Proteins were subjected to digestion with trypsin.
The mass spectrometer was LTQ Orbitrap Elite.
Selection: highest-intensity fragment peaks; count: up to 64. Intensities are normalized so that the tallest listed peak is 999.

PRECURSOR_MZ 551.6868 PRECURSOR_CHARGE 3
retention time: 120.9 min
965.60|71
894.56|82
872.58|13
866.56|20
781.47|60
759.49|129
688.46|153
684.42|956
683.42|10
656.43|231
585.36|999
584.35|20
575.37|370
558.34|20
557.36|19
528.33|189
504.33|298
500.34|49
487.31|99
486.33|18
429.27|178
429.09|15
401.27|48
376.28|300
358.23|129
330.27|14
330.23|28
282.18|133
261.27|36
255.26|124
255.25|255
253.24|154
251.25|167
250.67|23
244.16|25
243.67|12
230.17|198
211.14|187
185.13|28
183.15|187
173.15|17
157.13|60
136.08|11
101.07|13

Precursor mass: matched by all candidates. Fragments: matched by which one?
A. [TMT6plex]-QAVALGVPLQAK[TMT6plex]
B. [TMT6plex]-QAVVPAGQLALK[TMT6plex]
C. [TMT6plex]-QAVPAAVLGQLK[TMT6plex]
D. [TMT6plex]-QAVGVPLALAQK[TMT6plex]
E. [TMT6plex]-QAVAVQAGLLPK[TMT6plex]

Option D, [TMT6plex]-QAVGVPLALAQK[TMT6plex]. Number of matched b and y ions: 7 for A, 5 for B, 4 for C, 14 for D and 4 for E.

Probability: 0.99
Fragment annotation: b4 (585.36); b5 (684.42); y3 (575.37); y1 (376.28); y2 (504.33); a5 (656.43); tag ion (230.17); b3 (528.33); int(PL) (211.14); int(PL-CO) (183.15); b2 (429.27); y4 (688.46); int(PLA) (282.18); y5 (759.49); b1 (358.23); y2-NH3 (487.31); b7 (894.56); b8 (965.60); b6 (781.47); int(LA-CO) (157.13); a3 (500.34); a2 (401.27); int(LA) (185.13); a1 (330.23); y2-NH3++ (244.16); a7 (866.56); y3-NH3 (558.34); y3-H2O (557.36); y2-H2O (486.33); y6 (872.58); imm Q (101.07)